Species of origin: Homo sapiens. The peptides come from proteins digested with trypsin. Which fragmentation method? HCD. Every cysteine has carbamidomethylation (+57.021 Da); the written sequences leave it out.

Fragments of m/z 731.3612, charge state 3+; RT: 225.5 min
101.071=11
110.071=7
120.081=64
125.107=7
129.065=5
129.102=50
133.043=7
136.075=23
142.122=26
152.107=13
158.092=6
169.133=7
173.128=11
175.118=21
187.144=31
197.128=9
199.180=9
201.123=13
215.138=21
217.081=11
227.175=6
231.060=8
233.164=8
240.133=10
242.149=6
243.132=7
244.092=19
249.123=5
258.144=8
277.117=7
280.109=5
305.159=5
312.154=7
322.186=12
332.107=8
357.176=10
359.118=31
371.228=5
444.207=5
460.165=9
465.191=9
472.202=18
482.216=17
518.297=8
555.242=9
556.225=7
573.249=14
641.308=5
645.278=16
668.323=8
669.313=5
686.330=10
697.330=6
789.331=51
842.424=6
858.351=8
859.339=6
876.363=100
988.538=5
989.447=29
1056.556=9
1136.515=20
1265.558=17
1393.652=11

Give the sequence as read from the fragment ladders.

The precursor m/z of 731.3612 at charge 3+ translates to a neutral mass of 2191.062 Da.

Take water plus a proton (19.018) as the start and read the y series from the C-terminus:
y1 175.118: +156.100 = R
y2 322.186: +147.068 = F
y3 482.216: +160.030 = C(+57.02)
y4 645.278: +163.062 = Y
y6 789.331: +144.053 = possibly G + S (order not shown)
y7 876.363: +87.032 = S
y8 989.447: +113.084 = L/I
y9 1136.515: +147.068 = F
y10 1265.558: +129.043 = E
y11 1393.652: +128.094 = K
From the end of the y ladder to the whole peptide (MH+): 798.42 = a gap, not read here

In the b series, reading runs from the N-terminus and begins at a proton (1.007):
b2 215.138: +214.131 = possibly L/I + T (order not shown)
b ion 573.249: +358.111 = a gap, not read here
b ion 686.330: +113.081 = L/I
b ion 1056.556: +370.226 = a gap, not read here

The complement of y 1393.652 lies 113.09 from b 686.330: L/I

That gives [214.131 Da][358.111 Da]LLKEFLS[144.053 Da]YCFR; these steps do not settle the rest. L is written for L/I.

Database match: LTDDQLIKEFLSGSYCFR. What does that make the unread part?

LT accounts for the 214.131 gap (calc. 214.132).
DDQ accounts for the 358.111 gap (calc. 358.112).
GS accounts for the 144.053 gap (calc. 144.053).
Total: 2191.062 Da calculated, 2191.062 Da from the precursor.

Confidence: secure
Peak assignments: 101.071 immonium Q; 120.081 immonium F; 133.043 immonium C(cam); 136.075 immonium Y; 158.092 y1-NH3; 173.128 int LS-CO; 175.118 y1; 187.144 a2; 197.128 b2-H2O; 199.180 int LI-CO; 201.123 int LS; 215.138 b2; 217.081 int TD; 227.175 int LI; 231.060 int DD; 240.133 int KE-H2O; 242.149 int QL; 244.092 int DQ; 249.123 int EF-CO; 258.144 int KE; 277.117 int EF; 305.159 y2-NH3; 312.154 b3-H2O; 322.186 y2; 332.107 int TDD; 357.176 int DQL; 359.118 int DDQ; 371.228 int IKE; 460.165 int TDDQ; 465.191 y3-NH3; 472.202 int DDQL; 482.216 y3; 518.297 int IKEF; 555.242 b5-H2O; 556.225 b5-NH3; 573.249 b5; 645.278 y4; 668.323 b6-H2O; 669.313 b6-NH3; 686.330 b6; 697.330 y11^2; 789.331 y6; 858.351 y7-H2O; 859.339 y7-NH3; 876.363 y7; 989.447 y8; 1056.556 b9; 1136.515 y9; 1265.558 y10; 1393.652 y11